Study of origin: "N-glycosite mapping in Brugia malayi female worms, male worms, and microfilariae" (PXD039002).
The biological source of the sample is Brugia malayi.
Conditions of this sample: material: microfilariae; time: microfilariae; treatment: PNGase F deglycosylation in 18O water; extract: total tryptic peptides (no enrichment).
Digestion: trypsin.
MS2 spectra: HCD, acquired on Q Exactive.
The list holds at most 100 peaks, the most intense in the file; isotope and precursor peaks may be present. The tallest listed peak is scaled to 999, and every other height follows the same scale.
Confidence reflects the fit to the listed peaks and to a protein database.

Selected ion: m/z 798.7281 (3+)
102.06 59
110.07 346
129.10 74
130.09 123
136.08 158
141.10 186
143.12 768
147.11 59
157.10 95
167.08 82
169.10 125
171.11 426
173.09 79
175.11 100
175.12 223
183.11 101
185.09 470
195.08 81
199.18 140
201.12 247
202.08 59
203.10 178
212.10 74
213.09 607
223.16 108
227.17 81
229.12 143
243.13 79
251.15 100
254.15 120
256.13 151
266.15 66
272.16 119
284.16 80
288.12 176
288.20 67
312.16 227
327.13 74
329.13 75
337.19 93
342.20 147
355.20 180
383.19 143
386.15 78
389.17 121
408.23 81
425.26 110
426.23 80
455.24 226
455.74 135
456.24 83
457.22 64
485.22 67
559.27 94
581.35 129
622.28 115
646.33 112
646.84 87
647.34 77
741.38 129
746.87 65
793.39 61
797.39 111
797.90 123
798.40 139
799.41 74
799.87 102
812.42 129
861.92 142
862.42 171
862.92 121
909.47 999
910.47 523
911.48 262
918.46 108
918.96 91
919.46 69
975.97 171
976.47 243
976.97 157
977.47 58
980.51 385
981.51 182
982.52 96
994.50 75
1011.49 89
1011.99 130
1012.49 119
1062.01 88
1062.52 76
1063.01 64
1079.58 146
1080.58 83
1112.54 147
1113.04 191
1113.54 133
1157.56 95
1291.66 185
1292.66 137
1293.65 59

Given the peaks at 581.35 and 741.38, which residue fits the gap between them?
Difference 160.03, in line with cysteine (C) with carbamidomethylation (residue mass 160.03).

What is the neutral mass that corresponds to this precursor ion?
Multiplying (m/z − 1.00728) by 3 gives a neutral mass of 2393.162 Da.

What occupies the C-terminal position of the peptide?
Residue: arginine (R).

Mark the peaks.
mz,ion
175.12,y1 +R
288.20,y2 +I
425.26,y3 +H
581.35,y5 +GV
741.38,y6 +C(cam)
812.42,y7 +A
909.47,y8 +P
455.24,y8(2+)
980.51,y9 +A
1079.58,y10 +V
1291.66,y12 +PD
646.33,y12(2+)
746.87,y14(2+) +SN
861.92,y16(2+) +ET
918.46,y17(2+) +L
975.97,y18(2+) +D
1011.49,y19(2+) +A
1062.01,y20(2+) +T
1112.54,y21(2+) +T
171.11,b2 +AV
272.16,b3 +T
559.27,b6 +TAD
408.23,y3-17
254.15,b3-18
355.20,b4-18
426.23,b5-18
143.12,a2
129.10,internal-GV-28
141.10,internal-AP-28
157.10,internal-GV
169.10,internal-AP
173.09,internal-TA
175.11,internal-TT-28
183.11,internal-VT-18
185.09,internal-PD-28
201.12,internal-VT
202.08,internal-SN
203.10,internal-TT
212.10,internal-NP
213.09,internal-PD
223.16,internal-HI-28
229.12,internal-DL
243.13,internal-LE
251.15,internal-HI
288.12,internal-TAD
312.16,internal-PDV
327.13,internal-NPD
329.13,internal-PAC(cam)
383.19,internal-PDVA
386.15,internal-PAC(cam)G
389.17,internal-TTAD
485.22,internal-PAC(cam)GV
622.28,internal-PAC(cam)GVH
102.06,imm. E
110.07,imm. H
455.74,y8(2+) M+1
456.24,y8(2+) M+2
646.84,y12(2+) M+1
647.34,y12(2+) M+2
862.42,y16(2+) M+1
862.92,y16(2+) M+2
910.47,y8 M+1
911.48,y8 M+2
918.96,y17(2+) M+1
919.46,y17(2+) M+2
976.47,y18(2+) M+1
976.97,y18(2+) M+2
977.47,y18(2+) M+3
981.51,y9 M+1
982.52,y9 M+2
1011.99,y19(2+) M+1
1012.49,y19(2+) M+2
1062.52,y20(2+) M+1
1063.01,y20(2+) M+2
1080.58,y10 M+1
1113.04,y21(2+) M+1
1113.54,y21(2+) M+2
1292.66,y12 M+1

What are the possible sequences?
AVTTADLETSNPDVAPAC(cam)GVHIR
Probability correct: 99%
Could also be: none in contention

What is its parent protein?
DNA-directed RNA polymerase II subunit RPB3 (Bm2624, A0A1P6BJD5), residues 114 to 136.

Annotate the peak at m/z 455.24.
What appears at m/z 455.24 is y8(2+), namely the last 8 residues (PACGVHIR), charge 2+.

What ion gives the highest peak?
You are looking at y8 at m/z 909.47, which corresponds to the last 8 residues (PACGVHIR), charge 1+.

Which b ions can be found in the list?
b2, b3 and b6.